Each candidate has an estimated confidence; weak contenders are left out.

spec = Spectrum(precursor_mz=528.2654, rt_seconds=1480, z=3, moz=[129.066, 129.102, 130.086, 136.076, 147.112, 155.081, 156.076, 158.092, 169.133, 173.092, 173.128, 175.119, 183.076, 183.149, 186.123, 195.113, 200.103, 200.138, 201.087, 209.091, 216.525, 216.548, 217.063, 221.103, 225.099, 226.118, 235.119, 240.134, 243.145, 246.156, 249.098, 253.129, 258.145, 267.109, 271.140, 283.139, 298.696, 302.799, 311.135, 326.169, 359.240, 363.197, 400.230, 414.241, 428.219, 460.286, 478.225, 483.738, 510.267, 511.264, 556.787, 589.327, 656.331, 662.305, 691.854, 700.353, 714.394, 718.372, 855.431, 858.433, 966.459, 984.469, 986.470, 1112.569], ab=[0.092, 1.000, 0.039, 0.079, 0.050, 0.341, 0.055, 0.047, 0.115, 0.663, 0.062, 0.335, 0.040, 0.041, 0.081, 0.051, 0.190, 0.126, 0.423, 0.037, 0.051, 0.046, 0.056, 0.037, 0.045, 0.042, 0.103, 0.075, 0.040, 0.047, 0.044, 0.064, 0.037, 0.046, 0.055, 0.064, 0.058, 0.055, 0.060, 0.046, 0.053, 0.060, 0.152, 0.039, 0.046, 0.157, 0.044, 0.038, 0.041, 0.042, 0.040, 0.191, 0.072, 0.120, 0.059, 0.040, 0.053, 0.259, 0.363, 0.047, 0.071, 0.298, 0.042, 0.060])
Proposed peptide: AEAGAAKEHEETLAR
Certainty: 0.99
Modified residues: none
Chemical formula: C65H107N21O25
Monoisotopic mass: 1581.7747 Da
Order taken from the database: A1-E2, G4-A6
Identified fragments:
| m/z | ion |
|---|---|
| 175.119 | y(1) |
| 246.156 | y(2) |
| 359.240 | y(3) |
| 460.286 | y(4) |
| 589.327 | y(5) |
| 718.372 | y(6) |
| 855.431 | y(7) |
| 428.219 | y(7)++ |
| 984.469 | y(8) |
| 1112.569 | y(9) |
| 556.787 | y(9)++ |
| 656.331 | y(12)++ |
| 691.854 | y(13)++ |
| 201.087 | b(2) |
| 158.092 | y(1)-NH3 |
| 966.459 | y(8)-H2O |
| 483.738 | y(8)-H2O++ |
| 183.076 | b(2)-H2O |
| 311.135 | b(4)-H2O |
| 173.092 | a(2) |
| 129.066 | internal AG |
| 200.103 | internal AGA |
| 200.138 | internal AK |
| 240.134 | internal KE-H2O |
| 249.098 | internal EH-H2O |
| 258.145 | internal KE |
| 267.109 | internal EH |
| 271.140 | internal AGAA |

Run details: Sample details: material: conidial surface peptides (trypsin shaving); medium: potato dextrose agar. The digest was prepared with trypsin. Acquisition instrument: Q Exactive HF.